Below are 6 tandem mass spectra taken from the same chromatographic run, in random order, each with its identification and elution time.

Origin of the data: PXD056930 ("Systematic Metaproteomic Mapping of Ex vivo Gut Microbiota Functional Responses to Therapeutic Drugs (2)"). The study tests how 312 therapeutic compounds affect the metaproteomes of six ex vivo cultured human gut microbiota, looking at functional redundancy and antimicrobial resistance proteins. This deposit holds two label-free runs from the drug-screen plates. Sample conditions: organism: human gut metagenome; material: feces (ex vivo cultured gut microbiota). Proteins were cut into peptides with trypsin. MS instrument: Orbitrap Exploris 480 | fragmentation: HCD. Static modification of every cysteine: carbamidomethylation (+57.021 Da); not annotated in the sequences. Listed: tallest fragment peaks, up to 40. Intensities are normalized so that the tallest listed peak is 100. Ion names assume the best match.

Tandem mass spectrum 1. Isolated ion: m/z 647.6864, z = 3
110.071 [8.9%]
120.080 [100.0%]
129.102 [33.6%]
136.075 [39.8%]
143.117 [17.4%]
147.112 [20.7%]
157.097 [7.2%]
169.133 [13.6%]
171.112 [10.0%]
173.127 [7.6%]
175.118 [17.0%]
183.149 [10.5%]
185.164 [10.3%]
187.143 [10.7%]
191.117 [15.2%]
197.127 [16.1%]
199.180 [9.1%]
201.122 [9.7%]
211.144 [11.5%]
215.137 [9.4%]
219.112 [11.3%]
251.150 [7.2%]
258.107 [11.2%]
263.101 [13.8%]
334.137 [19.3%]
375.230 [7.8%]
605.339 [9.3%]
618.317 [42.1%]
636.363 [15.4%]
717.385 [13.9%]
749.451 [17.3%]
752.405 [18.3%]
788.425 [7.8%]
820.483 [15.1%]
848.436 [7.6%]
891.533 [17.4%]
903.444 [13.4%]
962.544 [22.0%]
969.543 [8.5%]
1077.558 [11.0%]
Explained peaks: 147.112 -> y1 +K | 618.317 -> y6 | 717.385 -> y7 +V | 788.425 -> y8 +A | 903.444 -> y9 +D | 197.127 -> b2 +VP | 636.363 -> b7 | 749.451 -> b8 +L | 820.483 -> b9 +A | 891.533 -> b10 +A | 129.102 -> y1-H2O | 169.133 -> a2 | 143.117 -> GL-CO internal | 157.097 -> VG internal | 171.112 -> GL internal | 191.117 -> AF-CO internal | 219.112 -> AF internal | 263.101 -> FD internal | 334.137 -> AFD internal | 120.080 -> Imm-F
Interpretation: VPPATGLLAAFDAVGANTQK
ID confidence: 99%
RT: 53.2 min

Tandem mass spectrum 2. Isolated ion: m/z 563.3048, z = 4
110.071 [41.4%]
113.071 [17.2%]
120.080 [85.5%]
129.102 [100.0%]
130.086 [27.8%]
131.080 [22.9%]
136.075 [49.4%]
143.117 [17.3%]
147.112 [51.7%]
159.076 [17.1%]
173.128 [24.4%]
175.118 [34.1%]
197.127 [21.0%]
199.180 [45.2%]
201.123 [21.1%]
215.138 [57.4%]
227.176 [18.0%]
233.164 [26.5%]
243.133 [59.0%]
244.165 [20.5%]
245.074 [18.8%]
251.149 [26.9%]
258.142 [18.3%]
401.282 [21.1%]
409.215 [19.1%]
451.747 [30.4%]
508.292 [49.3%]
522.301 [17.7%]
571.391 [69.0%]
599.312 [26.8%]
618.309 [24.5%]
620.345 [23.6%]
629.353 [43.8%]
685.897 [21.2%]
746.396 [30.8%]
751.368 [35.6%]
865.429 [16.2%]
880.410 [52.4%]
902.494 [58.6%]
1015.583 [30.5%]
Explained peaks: 147.112 -> y1 +K | 618.309 -> y5 | 746.396 -> y6 +K | 902.494 -> y8 +GV | 451.747 -> y8++ | 1015.583 -> y9 +L | 508.292 -> y9++ | 629.353 -> y11++ +EI | 685.897 -> y12++ +L | 159.076 -> b2 +GT | 409.215 -> b4 +LH | 522.301 -> b5 +L | 751.368 -> b7 +ND | 880.410 -> b8 +E | 129.102 -> y1-H2O | 130.086 -> y1-NH3 | 258.142 -> y2-NH3 | 620.345 -> y11-H2O++ | 131.080 -> a2 | 244.165 -> a3 | 197.127 -> TL-H2O internal | 199.180 -> IL-CO internal | 215.138 -> TL internal | 227.176 -> IL internal | 243.133 -> EL internal | 245.074 -> DE internal | 251.149 -> LH internal | 110.071 -> Imm-H
Interpretation: GTLHLNDELEILGVKEDVQK
ID confidence: 99%
RT: 41.9 min

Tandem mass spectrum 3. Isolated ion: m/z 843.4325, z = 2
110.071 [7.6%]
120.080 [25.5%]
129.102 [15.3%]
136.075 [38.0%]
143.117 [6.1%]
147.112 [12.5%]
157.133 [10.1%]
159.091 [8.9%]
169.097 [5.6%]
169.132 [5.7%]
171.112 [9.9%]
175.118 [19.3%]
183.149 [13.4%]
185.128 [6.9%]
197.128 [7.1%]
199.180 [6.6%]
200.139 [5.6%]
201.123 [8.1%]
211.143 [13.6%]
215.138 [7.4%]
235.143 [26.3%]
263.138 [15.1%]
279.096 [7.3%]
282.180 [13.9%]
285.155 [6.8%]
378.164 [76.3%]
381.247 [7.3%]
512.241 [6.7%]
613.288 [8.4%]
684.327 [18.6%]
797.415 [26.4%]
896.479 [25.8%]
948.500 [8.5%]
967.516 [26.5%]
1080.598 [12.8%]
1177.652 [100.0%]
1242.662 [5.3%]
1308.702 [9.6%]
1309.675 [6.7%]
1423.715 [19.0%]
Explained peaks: 175.118 -> y1 +R | 512.241 -> y4 +SSY | 613.288 -> y5 +T | 684.327 -> y6 +A | 797.415 -> y7 +L | 896.479 -> y8 +V | 967.516 -> y9 +A | 1080.598 -> y10 +L | 1177.652 -> y11 +P | 1308.702 -> y12 +M | 1423.715 -> y13 +D | 263.138 -> b2 +VY | 378.164 -> b3 +D | 235.143 -> a2 | 143.117 -> AV-CO internal | 157.133 -> LA-CO internal | 171.112 -> AV internal | 183.149 -> PL-CO internal | 185.128 -> LA internal | 211.143 -> PL internal | 279.096 -> YD internal | 282.180 -> PLA internal | 381.247 -> PLAV internal | 136.075 -> Imm-Y
Interpretation: VYDMPLAVLATSSYR
ID confidence: 99%
RT: 51.1 min

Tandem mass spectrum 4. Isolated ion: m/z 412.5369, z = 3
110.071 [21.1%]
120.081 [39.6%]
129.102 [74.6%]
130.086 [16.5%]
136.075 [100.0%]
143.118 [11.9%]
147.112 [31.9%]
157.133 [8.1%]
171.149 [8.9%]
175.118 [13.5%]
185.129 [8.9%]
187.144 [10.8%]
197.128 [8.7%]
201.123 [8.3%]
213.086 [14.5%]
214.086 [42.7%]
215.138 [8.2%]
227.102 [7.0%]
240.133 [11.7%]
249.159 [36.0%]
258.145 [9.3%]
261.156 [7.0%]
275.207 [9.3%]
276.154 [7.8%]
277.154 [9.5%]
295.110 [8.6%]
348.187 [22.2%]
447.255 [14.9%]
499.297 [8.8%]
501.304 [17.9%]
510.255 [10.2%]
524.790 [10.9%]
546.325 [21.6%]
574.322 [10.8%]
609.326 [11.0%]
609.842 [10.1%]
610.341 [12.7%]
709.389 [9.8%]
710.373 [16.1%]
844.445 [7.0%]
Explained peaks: 147.112 -> y1 +K | 275.207 -> y2 +K | 501.304 -> y4 +PE | 844.445 -> y7 +DVE | 295.110 -> b2 +FM[Oxidation] | 129.102 -> y1-H2O | 130.086 -> y1-NH3 | 120.081 -> Imm-F
Interpretation: FM[Oxidation]PDVEPEKK
ID confidence: 99%
RT: 15.7 min

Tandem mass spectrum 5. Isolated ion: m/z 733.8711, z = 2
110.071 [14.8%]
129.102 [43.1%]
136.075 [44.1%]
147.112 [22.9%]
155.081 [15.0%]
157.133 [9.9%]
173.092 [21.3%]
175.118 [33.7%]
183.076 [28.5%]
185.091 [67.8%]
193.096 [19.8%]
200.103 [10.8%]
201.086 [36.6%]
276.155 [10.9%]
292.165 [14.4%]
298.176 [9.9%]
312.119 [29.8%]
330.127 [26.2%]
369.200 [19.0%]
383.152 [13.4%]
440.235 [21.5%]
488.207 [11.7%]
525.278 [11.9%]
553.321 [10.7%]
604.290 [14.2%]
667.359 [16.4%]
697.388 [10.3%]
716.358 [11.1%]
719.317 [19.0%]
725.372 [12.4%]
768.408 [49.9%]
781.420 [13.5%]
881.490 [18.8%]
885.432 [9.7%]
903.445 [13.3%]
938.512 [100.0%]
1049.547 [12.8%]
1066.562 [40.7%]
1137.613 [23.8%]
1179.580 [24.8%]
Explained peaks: 175.118 -> y1 +R | 369.200 -> y3 +GH | 440.235 -> y4 +A | 553.321 -> y5 +L | 667.359 -> y6 +N | 768.408 -> y7 +T | 881.490 -> y8 +L | 938.512 -> y9 +G | 1066.562 -> y10 +Q | 1137.613 -> y11 +A | 201.086 -> b2 +EA | 330.127 -> b3 +E | 1049.547 -> y10-NH3 | 525.278 -> y10-NH3++ | 183.076 -> b2-H2O | 312.119 -> b3-H2O | 383.152 -> b4-H2O | 173.092 -> a2 | 200.103 -> AQ internal | 110.071 -> Imm-H
Interpretation: EAEAQGLTNLAGHR
ID confidence: 99%
RT: 22.6 min

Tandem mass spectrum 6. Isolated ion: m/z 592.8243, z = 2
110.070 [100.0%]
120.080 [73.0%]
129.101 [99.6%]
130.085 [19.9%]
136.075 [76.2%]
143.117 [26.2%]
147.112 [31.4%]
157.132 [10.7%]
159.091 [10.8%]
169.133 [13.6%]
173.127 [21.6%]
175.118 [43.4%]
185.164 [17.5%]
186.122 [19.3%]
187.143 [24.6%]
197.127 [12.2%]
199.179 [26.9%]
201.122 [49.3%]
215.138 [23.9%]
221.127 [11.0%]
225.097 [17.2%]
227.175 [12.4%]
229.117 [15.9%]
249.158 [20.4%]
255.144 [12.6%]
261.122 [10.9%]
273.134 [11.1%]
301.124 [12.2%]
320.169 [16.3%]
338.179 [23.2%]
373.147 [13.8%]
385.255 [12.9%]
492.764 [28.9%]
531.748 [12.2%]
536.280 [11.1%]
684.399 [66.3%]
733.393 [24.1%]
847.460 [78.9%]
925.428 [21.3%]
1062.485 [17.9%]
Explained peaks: 175.118 -> y1 +R | 385.255 -> y3 +LP | 684.399 -> y6 +GIE | 847.460 -> y7 +Y | 492.764 -> y8++ +H | 536.280 -> y9++ +S | 201.122 -> b2 +LS | 338.179 -> b3 +H | 255.144 -> y2-NH3 | 320.169 -> b3-H2O | 173.127 -> a2 | 225.097 -> SH internal | 110.070 -> Imm-H | 136.075 -> Imm-Y
Interpretation: LSHYGIELPR
ID confidence: 99%
RT: 29.3 min